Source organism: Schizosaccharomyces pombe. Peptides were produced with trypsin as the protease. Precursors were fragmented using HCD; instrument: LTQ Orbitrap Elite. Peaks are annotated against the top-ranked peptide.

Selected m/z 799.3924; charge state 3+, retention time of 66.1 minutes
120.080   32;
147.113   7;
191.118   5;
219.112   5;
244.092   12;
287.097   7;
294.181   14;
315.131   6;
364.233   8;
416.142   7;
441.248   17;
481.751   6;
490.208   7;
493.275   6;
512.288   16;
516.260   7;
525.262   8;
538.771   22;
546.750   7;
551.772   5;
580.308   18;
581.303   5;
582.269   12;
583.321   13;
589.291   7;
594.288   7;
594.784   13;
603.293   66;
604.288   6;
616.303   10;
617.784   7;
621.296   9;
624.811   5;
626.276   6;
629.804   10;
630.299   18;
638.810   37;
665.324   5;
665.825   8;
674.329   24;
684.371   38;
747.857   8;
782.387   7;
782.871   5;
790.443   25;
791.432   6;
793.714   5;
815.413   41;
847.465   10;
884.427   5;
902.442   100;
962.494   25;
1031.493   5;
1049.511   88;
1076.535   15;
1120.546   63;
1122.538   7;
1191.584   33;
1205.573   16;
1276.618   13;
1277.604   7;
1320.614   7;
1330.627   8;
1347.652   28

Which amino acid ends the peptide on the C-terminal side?
Lysine, i.e. K.

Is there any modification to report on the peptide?
No, none to report.

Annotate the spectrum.
147.113: y1 +K | 294.181: y2 +F | 441.248: y3 +F | 512.288: y4 +A | 583.321: y5 +A | 684.371: y6 +T | 815.413: y7 +M | 902.442: y8 +S | 1049.511: y9 +F | 525.262: y9++ | 1120.546: y10 +A | 1191.584: y11 +A | 364.233: b3 +IIH | 493.275: b4 +E | 580.308: b5 +S | 790.443: b7 +PL | 847.465: b8 +G | 962.494: b9 +D | 481.751: b9++ | 1076.535: b10 +N | 538.771: b10++ | 1205.573: b11 +E | 603.293: b11++ | 1276.618: b12 +A | 638.810: b12++ | 1347.652: b13 +A | 674.329: b13++ | 747.857: b14++ +F | 884.427: y8-H2O | 1031.493: y9-H2O | 551.772: y10-H2O++ | 594.288: b11-H2O++ | 594.784: b11-NH3++ | 629.804: b12-H2O++ | 630.299: b12-NH3++ | 1330.627: b13-NH3 | 665.324: b13-H2O++ | 782.871: b15-NH3++ | 793.714: parent-NH3+++ | 191.118: int(AF-CO) | 219.112: int(AF) | 244.092: int(NE) | 287.097: int(GDN) | 315.131: int(NEA) | 416.142: int(GDNE) | 626.276: int(PLGDNE) | 120.080: F immonium | 665.825: b13-H2O++ isotope

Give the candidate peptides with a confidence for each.
  IIHESPLGDNEAAFSMTAAFFK [secure]